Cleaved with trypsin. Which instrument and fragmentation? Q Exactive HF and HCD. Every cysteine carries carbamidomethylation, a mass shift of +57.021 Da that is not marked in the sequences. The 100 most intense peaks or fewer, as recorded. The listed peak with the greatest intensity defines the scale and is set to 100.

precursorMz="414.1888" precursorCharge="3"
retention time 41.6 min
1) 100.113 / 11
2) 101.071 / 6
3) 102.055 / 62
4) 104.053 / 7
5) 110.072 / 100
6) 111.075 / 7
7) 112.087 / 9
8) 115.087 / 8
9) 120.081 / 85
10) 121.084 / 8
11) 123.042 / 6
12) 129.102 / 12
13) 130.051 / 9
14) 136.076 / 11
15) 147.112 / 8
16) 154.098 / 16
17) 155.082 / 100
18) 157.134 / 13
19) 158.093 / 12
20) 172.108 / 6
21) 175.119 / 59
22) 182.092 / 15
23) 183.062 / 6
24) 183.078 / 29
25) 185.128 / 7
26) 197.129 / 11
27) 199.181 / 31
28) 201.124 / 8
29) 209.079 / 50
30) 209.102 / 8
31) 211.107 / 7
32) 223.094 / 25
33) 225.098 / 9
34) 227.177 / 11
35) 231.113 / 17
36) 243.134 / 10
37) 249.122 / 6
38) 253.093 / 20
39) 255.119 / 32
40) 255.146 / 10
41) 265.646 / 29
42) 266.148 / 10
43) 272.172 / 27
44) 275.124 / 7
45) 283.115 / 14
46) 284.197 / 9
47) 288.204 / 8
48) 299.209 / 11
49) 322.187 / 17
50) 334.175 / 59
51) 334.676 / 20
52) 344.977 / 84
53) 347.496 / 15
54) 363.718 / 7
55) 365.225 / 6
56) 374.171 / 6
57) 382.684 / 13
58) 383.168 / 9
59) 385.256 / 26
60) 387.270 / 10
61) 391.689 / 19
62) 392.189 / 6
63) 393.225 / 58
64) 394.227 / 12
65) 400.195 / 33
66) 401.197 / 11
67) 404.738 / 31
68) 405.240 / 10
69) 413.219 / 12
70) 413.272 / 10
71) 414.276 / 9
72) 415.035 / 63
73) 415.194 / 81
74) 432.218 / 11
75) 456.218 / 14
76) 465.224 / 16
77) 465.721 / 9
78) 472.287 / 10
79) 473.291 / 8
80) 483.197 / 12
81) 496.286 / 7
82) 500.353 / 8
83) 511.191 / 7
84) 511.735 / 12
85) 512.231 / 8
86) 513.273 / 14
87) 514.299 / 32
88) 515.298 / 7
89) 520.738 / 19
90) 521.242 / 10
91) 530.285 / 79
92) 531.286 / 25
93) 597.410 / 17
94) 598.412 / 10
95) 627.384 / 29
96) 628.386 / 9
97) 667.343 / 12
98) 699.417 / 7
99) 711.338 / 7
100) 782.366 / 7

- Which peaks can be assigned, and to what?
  {"175.119": "y1 +R", "322.187": "y2 +F", "393.225": "y3 +A", "530.285": "y4 +H", "265.646": "y4++", "667.343": "y5 +H", "334.175": "y5++", "782.366": "y6 +D", "391.689": "y6++", "465.224": "y7++ +F", "183.078": "b2 +(-17.03)-QA", "158.093": "y1-NH3", "382.684": "y6-H2O++", "456.218": "y7-H2O++", "520.738": "y8-H2O++", "155.082": "a2", "209.102": "internal HA", "225.098": "internal DH-CO", "253.093": "internal DH", "275.124": "internal HH", "101.071": "imm(Q)", "102.055": "imm(E)", "110.072": "imm(H)", "112.087": "imm(R-NH3)", "120.081": "imm(F)", "111.075": "imm(H) isotope", "121.084": "imm(F) isotope", "266.148": "y4++ isotope", "334.676": "y5++ isotope", "392.189": "y6++ isotope", "394.227": "y3 isotope", "465.721": "y7++ isotope", "521.242": "y8-H2O++ isotope", "531.286": "y4 isotope"}

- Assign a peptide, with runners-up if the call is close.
  (-17.03)-QAEFDHHAFR (99%)

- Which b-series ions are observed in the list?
  b2.